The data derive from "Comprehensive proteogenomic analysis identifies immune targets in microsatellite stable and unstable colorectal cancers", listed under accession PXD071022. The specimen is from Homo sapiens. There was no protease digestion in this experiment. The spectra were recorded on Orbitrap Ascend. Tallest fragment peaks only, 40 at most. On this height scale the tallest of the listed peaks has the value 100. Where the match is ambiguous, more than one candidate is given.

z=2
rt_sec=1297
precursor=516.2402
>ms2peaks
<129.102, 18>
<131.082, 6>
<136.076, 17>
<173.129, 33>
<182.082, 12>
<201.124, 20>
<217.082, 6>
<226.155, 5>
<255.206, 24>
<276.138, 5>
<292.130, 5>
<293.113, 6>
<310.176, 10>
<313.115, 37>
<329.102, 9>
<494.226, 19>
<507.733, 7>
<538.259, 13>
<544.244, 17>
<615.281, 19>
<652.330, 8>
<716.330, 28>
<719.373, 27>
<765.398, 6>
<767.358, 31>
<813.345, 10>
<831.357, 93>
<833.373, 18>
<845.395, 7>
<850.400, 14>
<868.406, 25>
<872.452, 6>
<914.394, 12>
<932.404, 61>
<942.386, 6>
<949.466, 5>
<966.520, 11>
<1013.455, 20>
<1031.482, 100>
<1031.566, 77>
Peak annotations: 831.36 = y7+ | 932.40 = y8+ | 173.13 = a2+ | 767.36 = y7-CH4SO+ | 716.33 = y6+ | 868.41 = y8-CH4SO+ | 201.12 = b2+ | 615.28 = y5+ | 833.37 = b8-NH3+ | 136.08 = imm. Y | 544.24 = y4+ | 850.40 = b8+ | 182.08 = y1+ | 914.39 = y8-H2O+ | 310.18 = y2+ | 813.35 = y7-H2O+ | 652.33 = y6-CH4SO+ | 217.08 = TD internal | 276.14 = M(+15.99)K internal
Top hit: VTDTASM(+15.99)KY
How sure: 0.99
Competing matches: none in contention
Modified residues: oxidation on M7
Elemental formula: C43H70N10O17S
Precursor mass error: +1.7 ppm
Bond coverage: 7 of 8
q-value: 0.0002
Source protein: Phospholipase B-like 1 (PLBD1, Q6P4A8)
Location: 444-452
Neutral mass: 1030.466 Da
Residues whose order the peaks leave open: S6-M7